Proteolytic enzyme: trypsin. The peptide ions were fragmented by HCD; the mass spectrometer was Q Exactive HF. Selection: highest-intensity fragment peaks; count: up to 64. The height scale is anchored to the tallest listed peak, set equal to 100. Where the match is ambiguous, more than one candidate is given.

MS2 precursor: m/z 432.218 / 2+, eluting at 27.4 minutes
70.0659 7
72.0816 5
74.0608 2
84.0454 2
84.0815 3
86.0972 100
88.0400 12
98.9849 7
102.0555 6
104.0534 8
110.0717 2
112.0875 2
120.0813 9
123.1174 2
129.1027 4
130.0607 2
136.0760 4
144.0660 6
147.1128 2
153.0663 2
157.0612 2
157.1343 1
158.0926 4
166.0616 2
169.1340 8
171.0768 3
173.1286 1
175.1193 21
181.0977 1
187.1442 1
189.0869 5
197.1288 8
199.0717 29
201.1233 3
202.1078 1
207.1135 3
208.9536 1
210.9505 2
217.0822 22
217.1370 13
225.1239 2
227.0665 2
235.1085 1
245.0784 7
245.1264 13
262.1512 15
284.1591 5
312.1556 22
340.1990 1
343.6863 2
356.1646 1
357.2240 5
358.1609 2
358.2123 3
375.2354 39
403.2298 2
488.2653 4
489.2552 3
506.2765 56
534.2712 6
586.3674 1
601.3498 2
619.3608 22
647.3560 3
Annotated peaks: 175.1193 y1+, 262.1512 y2+, 375.2354 y3+, 506.2765 y4+, 619.3608 y5+, 245.0784 b2+, 358.1609 b3+, 158.0926 y1-NH3+, 245.1264 y2-NH3+, 357.2240 y3-H2O+, 358.2123 y3-NH3+, 488.2653 y4-H2O+, 489.2552 y4-NH3+, 601.3498 y5-H2O+, 227.0665 b2-H2O+, 217.0822 a2+, 173.1286 internal IS-CO, 201.1233 internal IS, 74.0608 imm(T), 86.0972 imm(L/I), 88.0400 imm(D), 104.0534 imm(M), 112.0875 imm(R-NH3)
Ranking:
* (+27.99)-DTLMISR [80%]
* DT(+27.99)LMISR [10%]